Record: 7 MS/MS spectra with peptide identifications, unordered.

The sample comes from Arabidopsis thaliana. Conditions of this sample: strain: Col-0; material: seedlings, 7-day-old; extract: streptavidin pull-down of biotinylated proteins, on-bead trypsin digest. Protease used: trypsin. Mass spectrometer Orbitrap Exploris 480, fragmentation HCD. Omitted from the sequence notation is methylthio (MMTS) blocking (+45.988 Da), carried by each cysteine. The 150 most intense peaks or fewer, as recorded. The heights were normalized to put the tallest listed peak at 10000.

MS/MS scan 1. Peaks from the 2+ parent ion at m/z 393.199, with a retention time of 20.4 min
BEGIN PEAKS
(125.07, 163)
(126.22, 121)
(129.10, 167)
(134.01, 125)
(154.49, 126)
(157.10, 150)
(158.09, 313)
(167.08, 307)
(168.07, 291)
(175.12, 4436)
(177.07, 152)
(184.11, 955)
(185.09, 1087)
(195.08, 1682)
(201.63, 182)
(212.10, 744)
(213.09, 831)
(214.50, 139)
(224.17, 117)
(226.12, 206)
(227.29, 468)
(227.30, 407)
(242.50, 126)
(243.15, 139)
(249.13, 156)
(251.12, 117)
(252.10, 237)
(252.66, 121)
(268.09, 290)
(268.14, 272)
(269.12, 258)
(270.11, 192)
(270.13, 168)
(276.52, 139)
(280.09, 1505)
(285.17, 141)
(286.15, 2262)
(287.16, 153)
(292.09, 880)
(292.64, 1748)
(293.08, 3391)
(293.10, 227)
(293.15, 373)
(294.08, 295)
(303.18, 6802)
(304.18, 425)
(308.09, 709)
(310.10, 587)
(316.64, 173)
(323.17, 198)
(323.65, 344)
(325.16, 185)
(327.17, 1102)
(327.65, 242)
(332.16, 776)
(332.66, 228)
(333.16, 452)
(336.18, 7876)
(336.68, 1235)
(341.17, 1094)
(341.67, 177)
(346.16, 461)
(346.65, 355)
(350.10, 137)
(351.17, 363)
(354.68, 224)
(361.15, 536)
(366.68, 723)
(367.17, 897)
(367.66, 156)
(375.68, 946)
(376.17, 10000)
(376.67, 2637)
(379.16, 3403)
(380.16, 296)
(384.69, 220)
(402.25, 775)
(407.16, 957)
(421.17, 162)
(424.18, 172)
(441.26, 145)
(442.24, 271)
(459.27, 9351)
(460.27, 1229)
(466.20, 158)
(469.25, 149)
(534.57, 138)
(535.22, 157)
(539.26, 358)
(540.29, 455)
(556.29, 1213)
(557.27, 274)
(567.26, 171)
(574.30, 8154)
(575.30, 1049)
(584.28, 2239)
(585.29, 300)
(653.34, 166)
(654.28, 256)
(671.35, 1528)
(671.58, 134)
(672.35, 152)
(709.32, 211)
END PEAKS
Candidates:
* NPDGVQR | 99%
Measured neutral mass: 784.383 Da
Annotated peaks:
459.27	y4
574.30	y5
336.18	y6++
303.18	y2
175.12	y1
286.15	y2-NH3
195.08	b2-NH3
671.35	y6
336.68	y6++ isotope
460.27	y4 isotope
556.29	y5-H2O
327.17	y6-H2O++
185.09	internal PD-CO
575.30	y5 isotope
184.11	a2
213.09	internal PD
402.25	y3
212.10	b2
310.10	b3-NH3
304.18	y2 isotope
158.09	y1-NH3
557.27	y5-NH3
442.24	y4-NH3
384.69	precursor-NH3++
270.11	internal PDG
129.10	internal GV-CO
653.34	y6-H2O
466.20	b5-NH3
287.16	y2-NH3 isotope
672.35	y6 isotope
157.10	internal GV
441.26	y4-H2O
285.17	y2-H2O

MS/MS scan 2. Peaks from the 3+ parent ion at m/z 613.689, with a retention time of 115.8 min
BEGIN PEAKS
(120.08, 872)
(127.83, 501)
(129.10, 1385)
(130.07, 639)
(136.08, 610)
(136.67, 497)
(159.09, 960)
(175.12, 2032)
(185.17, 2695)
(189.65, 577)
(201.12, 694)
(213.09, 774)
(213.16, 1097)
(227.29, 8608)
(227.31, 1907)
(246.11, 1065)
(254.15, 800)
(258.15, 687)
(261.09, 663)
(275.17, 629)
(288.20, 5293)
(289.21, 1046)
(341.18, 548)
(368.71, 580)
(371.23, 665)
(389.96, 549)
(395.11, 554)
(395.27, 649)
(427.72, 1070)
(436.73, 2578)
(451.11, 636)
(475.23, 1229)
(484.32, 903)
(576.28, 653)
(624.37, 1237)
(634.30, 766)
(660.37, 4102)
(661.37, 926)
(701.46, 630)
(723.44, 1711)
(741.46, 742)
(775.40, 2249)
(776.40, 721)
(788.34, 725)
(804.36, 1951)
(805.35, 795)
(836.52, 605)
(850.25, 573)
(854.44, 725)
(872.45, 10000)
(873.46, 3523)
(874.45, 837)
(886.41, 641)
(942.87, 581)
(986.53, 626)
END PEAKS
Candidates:
* VIGTLLGSILPDGTVDIR | 99%
Measured neutral mass: 1838.045 Da
Annotated peaks:
872.45	y8
288.20	y2
660.37	y6
873.46	y8 isotope
185.17	a2
436.73	y8++
775.40	y7
175.12	y1
723.44	b8-H2O
213.16	b2
427.72	y8-H2O++
289.21	y2 isotope
661.37	y6 isotope
484.32	b5
874.45	y8 2nd isotope
213.09	internal PD
741.46	b8
854.44	y8-H2O
776.40	y7 isotope
201.12	internal SI
258.15	internal LGS
371.23	b4
836.52	b9-H2O

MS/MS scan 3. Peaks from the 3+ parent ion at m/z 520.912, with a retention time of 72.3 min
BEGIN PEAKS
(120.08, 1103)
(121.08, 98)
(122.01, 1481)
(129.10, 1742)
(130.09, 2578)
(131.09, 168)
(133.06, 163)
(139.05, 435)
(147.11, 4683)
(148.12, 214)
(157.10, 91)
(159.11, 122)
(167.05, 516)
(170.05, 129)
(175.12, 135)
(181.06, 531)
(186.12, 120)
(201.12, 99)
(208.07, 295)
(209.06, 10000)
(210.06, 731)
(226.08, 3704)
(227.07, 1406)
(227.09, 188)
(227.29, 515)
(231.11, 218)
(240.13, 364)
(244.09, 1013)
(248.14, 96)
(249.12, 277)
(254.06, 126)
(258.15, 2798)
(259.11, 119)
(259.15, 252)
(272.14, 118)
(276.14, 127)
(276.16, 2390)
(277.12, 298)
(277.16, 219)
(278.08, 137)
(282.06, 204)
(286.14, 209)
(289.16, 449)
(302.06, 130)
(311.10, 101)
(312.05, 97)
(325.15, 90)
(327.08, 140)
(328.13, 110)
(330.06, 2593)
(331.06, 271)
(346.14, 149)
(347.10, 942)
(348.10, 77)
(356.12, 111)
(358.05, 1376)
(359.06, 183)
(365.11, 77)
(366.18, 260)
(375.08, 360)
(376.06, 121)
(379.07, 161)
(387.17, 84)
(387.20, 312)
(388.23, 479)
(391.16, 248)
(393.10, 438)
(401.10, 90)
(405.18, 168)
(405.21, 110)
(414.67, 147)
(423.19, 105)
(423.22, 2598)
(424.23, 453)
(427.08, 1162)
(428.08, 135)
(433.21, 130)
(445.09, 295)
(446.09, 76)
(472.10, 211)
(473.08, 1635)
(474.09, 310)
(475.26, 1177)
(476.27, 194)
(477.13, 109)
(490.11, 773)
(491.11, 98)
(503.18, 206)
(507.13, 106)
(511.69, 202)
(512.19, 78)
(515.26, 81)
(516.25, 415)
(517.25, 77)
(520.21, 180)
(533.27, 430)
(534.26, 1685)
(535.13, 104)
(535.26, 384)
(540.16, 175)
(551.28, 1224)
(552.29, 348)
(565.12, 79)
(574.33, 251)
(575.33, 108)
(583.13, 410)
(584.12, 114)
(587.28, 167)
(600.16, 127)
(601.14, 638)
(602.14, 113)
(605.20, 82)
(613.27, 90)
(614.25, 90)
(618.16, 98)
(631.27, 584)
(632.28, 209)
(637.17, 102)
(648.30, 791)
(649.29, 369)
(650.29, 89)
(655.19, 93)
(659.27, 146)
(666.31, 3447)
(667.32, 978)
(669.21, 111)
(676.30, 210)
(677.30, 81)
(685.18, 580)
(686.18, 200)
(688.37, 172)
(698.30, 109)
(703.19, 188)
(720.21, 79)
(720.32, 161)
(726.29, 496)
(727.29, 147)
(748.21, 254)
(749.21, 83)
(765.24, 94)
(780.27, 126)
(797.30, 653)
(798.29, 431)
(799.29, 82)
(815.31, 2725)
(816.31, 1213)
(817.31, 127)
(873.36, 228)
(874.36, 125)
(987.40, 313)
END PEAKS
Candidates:
* DIHMDNFNVSVGGR | 90%
Measured neutral mass: 1559.714 Da
Annotated peaks:
475.26	y5
120.08	imm. F
726.29	b6
388.23	y4
289.16	y3
987.40	b8
366.18	b3
574.33	y6
873.36	b7
476.27	y5 isotope
688.37	y7
727.29	b6 isotope
175.12	y1
874.36	b7 isotope
272.14	y3-NH3
698.30	a6
575.33	y6 isotope
201.12	a2
121.08	imm. F isotope

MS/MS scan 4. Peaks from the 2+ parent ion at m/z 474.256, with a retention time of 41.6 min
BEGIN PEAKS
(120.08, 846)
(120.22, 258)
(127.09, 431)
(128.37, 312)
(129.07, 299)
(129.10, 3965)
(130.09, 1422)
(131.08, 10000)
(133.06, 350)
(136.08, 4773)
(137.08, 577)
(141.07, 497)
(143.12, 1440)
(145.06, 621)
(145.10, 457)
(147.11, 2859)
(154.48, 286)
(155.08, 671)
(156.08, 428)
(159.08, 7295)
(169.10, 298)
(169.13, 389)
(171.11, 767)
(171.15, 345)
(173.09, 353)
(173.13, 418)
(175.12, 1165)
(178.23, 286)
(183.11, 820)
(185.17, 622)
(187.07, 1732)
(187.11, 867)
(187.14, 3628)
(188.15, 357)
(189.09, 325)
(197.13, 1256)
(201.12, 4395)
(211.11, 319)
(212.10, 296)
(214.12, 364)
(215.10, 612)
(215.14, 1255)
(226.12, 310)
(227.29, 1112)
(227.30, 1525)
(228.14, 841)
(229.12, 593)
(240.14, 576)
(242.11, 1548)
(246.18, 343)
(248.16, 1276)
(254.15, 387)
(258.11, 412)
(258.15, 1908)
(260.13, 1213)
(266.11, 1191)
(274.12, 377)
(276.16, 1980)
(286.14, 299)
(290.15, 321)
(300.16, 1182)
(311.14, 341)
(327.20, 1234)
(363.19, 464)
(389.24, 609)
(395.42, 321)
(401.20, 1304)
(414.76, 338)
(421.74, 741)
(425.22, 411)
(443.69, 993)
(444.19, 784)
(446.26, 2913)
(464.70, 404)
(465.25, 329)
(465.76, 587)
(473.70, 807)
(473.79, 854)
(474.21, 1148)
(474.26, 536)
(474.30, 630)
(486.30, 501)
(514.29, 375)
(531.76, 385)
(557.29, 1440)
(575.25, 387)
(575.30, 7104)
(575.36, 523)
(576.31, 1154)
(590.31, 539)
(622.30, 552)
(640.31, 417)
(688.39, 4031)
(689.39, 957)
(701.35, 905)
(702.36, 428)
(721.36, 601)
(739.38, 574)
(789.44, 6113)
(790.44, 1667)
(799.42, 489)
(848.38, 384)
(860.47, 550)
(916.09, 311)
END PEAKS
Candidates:
* SATIEGIEK | 99%
Measured neutral mass: 946.497 Da
Annotated peaks:
131.08	a2
159.08	b2
575.30	y5
789.44	y7
688.39	y6
129.10	y1-H2O
187.14	internal TI-CO
446.26	y4
147.11	y1
276.16	y2
258.15	y2-H2O
187.07	internal EG
790.44	y7 isotope
242.11	b3-H2O
143.12	internal GI-CO
557.29	y5-H2O
130.09	y1-NH3
401.20	internal TIEG
197.13	internal TI-H2O
215.14	internal TI
260.13	b3
300.16	internal IEG
576.31	y5 isotope
689.39	y6 isotope
171.11	internal GI
421.74	y8-H2O++
155.08	internal AT-H2O
389.24	y3
860.47	y8
141.07	b2-H2O
145.10	internal AT-CO
188.15	internal TI-CO isotope
173.09	internal AT
465.25	precursor-H2O++

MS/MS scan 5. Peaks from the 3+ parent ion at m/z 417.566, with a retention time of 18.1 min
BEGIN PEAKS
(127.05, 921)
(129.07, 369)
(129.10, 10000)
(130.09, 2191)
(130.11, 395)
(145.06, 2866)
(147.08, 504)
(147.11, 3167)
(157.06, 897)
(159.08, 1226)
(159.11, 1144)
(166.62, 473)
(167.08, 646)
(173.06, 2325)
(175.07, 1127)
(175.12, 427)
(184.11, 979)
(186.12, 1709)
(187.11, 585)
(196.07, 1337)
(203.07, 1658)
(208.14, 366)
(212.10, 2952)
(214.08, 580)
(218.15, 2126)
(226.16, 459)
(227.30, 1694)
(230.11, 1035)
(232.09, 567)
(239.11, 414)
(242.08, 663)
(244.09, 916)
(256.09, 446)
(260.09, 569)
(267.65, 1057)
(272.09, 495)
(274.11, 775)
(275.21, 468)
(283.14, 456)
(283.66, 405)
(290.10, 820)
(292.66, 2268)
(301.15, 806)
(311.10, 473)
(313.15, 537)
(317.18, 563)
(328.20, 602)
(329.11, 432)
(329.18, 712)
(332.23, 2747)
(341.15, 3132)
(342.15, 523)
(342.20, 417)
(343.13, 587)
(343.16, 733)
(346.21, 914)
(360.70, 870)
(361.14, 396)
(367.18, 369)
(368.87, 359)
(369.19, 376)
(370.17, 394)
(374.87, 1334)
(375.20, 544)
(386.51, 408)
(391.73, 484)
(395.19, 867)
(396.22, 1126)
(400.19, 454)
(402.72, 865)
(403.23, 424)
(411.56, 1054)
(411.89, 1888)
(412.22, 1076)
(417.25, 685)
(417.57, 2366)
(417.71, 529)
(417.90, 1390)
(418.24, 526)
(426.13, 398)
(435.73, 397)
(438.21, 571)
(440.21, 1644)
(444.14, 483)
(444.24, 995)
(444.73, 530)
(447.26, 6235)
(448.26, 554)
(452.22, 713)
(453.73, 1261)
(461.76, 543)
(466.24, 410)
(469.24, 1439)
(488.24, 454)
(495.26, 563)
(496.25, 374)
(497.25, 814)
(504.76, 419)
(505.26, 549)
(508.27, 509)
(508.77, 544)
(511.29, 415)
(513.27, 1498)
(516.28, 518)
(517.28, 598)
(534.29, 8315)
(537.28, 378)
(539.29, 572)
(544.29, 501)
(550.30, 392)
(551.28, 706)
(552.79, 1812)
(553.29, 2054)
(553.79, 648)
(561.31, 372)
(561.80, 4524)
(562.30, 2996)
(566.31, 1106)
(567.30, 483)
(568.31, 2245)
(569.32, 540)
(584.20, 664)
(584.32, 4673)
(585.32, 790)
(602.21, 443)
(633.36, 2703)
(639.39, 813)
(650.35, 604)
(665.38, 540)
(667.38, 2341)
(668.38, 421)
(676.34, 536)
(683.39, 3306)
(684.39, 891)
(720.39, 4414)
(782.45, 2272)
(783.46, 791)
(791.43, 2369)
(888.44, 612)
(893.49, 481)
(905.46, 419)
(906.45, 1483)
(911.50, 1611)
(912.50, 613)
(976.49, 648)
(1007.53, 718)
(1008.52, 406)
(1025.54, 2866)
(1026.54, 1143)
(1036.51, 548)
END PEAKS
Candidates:
* KPNEVVHTQAK | 99%
Measured neutral mass: 1249.676 Da
Annotated peaks:
129.10	y1-H2O
447.26	y4
584.32	y5
561.80	y10++
683.39	y6
147.11	y1
341.15	internal PNE
562.30	y10++ isotope
212.10	internal PN
1025.54	y9
417.57	precursor+++
667.38	b6
782.45	y7
292.66	y5++
568.31	b5
130.09	y1-NH3
218.15	y2
553.29	y10-NH3++
411.89	precursor-NH3+++
552.79	b10++
440.21	internal PNEV
911.50	y8
513.27	y9++
469.24	b4
417.90	precursor+++ isotope
374.87	y10+++
1026.54	y9 isotope
566.31	y5-H2O
412.22	precursor-NH3+++ isotope
411.56	precursor-H2O+++
230.11	internal TQ
444.24	b8-H2O++
184.11	internal PN-CO
244.09	internal NE
346.21	y3
684.39	y6 isotope
402.72	b7++
639.39	a6
301.15	internal TQA
783.46	y7 isotope
585.32	y5 isotope
343.16	internal NEV
1007.53	y9-H2O
452.22	b4-NH3
329.18	y3-NH3
551.28	b5-NH3
553.79	y10-NH3++ isotope
912.50	y8 isotope
650.35	b6-NH3
328.20	y3-H2O
517.28	b9++
539.29	internal PNEVV
438.21	internal HTQA
448.26	y4 isotope
375.20	y10+++ isotope
508.77	b9-H2O++ isotope
569.32	b5 isotope
665.38	y6-H2O
676.34	internal PNEVVH
418.24	precursor+++ 2nd isotope
342.15	internal PNE isotope
508.27	b9-H2O++
544.29	b10-NH3++
391.73	y7++
893.49	y8-H2O
226.16	b2
283.14	internal TQA-H2O
403.23	b7++ isotope
668.38	b6 isotope
504.76	y9-NH3++
342.20	y6++
239.11	internal HT
466.24	internal VHTQ
1008.52	y9-NH3
283.66	y5-H2O++
130.11	y1-H2O isotope
550.30	b5-H2O
367.18	internal HTQ
208.14	b2-H2O

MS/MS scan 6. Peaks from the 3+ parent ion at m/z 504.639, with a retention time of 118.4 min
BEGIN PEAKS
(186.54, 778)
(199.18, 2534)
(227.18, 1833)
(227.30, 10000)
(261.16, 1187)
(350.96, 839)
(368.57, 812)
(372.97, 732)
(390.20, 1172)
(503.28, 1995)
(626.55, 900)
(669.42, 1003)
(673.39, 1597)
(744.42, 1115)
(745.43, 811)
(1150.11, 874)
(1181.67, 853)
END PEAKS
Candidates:
* LILLTDVAGILENK | 90%
Measured neutral mass: 1510.895 Da
Annotated peaks:
199.18	a2
227.18	b2
673.39	y6
261.16	y2
390.20	y3
744.42	y7
669.42	b6
745.43	y7 isotope

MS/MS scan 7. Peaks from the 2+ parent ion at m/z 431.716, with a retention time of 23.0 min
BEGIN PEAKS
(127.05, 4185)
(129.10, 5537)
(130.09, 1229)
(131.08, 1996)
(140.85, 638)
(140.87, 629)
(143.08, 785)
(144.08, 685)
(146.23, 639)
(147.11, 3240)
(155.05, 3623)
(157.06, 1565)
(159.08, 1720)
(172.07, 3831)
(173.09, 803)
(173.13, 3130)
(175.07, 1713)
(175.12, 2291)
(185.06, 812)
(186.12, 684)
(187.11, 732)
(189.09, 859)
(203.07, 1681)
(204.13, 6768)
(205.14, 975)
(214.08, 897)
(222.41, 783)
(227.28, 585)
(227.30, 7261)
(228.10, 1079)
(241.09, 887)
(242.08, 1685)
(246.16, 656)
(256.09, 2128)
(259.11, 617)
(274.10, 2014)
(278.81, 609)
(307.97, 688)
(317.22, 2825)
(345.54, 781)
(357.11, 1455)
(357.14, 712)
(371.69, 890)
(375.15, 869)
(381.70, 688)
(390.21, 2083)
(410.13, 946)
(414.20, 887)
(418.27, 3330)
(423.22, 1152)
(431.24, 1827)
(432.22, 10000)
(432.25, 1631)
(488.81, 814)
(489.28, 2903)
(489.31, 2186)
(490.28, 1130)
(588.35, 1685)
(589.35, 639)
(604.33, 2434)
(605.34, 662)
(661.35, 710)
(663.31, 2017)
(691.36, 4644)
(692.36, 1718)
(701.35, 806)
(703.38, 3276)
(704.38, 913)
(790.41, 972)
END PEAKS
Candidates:
* GNSDATLGK | 99%
Measured neutral mass: 861.417 Da
Annotated peaks:
204.13	y2
129.10	y1-H2O
691.36	y7
172.07	b2
155.05	b2-NH3
418.27	y4
147.11	y1
317.22	y3
604.33	y6
489.31	y5
256.09	internal SDA-H2O
274.10	internal SDA
692.36	y7 isotope
242.08	b3-NH3
357.11	b4-NH3
130.09	y1-NH3
205.14	y2 isotope
241.09	b3-H2O
375.15	internal SDAT
187.11	y2-NH3
144.08	a2
186.12	y2-H2O
605.34	y6 isotope
259.11	b3